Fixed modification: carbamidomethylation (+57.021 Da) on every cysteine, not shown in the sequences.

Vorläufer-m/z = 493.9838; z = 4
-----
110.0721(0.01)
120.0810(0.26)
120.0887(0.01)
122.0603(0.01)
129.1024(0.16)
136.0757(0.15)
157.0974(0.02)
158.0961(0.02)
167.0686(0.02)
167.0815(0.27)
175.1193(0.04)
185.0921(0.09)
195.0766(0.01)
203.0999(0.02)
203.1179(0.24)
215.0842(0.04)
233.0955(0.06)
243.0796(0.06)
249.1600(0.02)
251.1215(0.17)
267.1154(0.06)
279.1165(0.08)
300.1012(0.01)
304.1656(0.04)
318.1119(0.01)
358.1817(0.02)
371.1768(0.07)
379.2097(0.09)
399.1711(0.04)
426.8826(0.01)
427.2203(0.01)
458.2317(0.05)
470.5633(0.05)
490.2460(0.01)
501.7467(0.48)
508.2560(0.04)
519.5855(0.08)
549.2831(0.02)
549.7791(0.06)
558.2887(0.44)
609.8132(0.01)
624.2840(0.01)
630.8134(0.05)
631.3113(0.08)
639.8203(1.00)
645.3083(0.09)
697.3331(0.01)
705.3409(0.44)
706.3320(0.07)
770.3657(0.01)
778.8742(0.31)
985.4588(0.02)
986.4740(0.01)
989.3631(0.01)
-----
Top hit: EMGVFMYISNRHEFGR
Certainty: secure
Mods: none
Formula: C87H129N25O24S2
Calculated monoisotopic mass: 1971.9084 Da
Error: -1.2 ppm
Cleavages seen: 11 of 15
Organism: Homo sapiens
Neutral mass: 1971.906 Da
Order not fixed by the main ion series: E1-G3, N10-R11, F14-G15
Peak labels: y1 175.12 | y3 379.21 | y4 508.26 | y5 645.31 | y7^2 458.23 | y8^2 501.75 | y9^2 558.29 | y10^2 639.82 | y10^3 426.88 | y11^2 705.34 | y11^3 470.56 | y12^2 778.87 | y12^3 519.59 | b3 318.11 | y4-H2O 490.25 | y8-NH3 985.46 | y9-H2O^2 549.28 | y9-NH3^2 549.78 | y10-H2O^2 630.81 | y10-NH3^2 631.31 | y12-NH3^2 770.37 | b2-H2O 243.08 | b3-H2O 300.10 | b4-H2O 399.17 | a2 233.10 | internal GV-CO 129.10 | internal GV 157.10 | internal FM-CO 251.12 | internal FM 279.12 | internal GVF 304.17 | internal SNR 358.18 | Imm-H 110.07 | Imm-F 120.08 | Imm-Y 136.08 | y10^3 M+1 427.22

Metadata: The sample was obtained from Homo sapiens. The protease used was trypsin. The experiment used HCD for fragmentation.